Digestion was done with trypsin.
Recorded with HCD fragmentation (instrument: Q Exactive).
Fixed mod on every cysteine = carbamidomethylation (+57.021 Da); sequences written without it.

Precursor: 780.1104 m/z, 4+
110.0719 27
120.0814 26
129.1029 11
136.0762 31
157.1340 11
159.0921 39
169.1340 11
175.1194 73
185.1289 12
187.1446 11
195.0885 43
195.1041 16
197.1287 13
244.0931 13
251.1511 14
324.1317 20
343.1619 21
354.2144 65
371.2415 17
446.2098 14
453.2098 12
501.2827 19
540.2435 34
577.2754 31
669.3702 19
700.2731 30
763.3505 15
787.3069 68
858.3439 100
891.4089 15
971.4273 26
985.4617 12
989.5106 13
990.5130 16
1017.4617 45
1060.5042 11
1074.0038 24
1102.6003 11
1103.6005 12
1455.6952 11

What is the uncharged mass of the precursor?
By the relation M = (m/z − 1.00728) × 4, M is 3116.412 Da.

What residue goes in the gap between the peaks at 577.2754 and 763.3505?
They sit 186.0751 apart, and that matches tryptophan (W) (residue mass 186.0793).

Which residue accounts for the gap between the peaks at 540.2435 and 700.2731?
They sit 160.0296 apart, and that matches cysteine (C) with carbamidomethylation (residue mass 160.0306).

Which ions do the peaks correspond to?
y1 (175.12), y3 (453.21), y4 (540.24), y5 (700.27), y6 (787.31), y7 (858.34), y8 (971.43), b2 (195.09), b3 (324.13), b6 (577.28), b7 (763.35), b8 (891.41), b8(2+) (446.21), b13 (1455.70), b18(2+) (1017.46), b19(2+) (1074.00), internal LA-CO (157.13), internal PV-CO (169.13), internal LA (185.13), internal PV (197.13), imm(H) (110.07), imm(Y) (136.08), imm(W) (159.09)

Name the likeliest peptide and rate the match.
GHEGPVWQVAWAHPM[+15.9949]YGNILASCSYDR
Certainty: 99%

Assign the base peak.
The ion at m/z 858.3439 is y7, corresponding to the last 7 residues (ASCSYDR), charge 1+.

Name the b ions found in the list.
b2, b3, b6, b7, b8, b13, b18 and b19.